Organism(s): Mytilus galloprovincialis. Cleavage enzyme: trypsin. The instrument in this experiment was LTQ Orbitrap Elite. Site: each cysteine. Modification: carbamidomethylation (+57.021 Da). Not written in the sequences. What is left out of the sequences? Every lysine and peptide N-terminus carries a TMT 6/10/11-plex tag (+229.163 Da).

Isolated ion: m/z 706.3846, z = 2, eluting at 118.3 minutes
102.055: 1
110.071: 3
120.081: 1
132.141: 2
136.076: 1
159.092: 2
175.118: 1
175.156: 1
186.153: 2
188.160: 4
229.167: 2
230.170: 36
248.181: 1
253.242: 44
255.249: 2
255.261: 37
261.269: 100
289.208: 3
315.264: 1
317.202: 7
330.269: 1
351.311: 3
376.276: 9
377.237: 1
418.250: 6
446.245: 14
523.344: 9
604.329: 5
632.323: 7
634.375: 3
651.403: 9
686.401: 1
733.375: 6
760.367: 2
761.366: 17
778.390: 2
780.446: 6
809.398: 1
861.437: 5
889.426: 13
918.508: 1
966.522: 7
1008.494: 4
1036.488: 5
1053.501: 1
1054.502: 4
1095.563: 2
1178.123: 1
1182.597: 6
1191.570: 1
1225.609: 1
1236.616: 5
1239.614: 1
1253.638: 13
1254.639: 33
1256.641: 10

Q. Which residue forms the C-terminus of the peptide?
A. K (lysine).

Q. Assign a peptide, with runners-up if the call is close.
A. SEWEQFK
Estimated confidence: very strong, 99%

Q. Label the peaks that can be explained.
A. {"E immonium": 102.055, "F immonium": 120.081, "W immonium": 159.092, "tag ion": 230.170, "a1": 289.208, "b1": 317.202, "y1": 376.276, "a2": 418.250, "b2": 446.245, "y2": 523.344, "a3": 604.329, "b3": 632.323, "y3-NH3": 634.375, "y3": 651.403, "a4": 733.375, "b4": 761.366, "y4": 780.446, "b5": 889.426, "y5": 966.522, "a6": 1008.494, "b6": 1036.488, "y6": 1095.563}

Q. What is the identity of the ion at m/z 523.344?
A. You are looking at y2 at m/z 523.344, which corresponds to the last 2 residues (FK), charge 1+.

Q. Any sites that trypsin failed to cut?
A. No.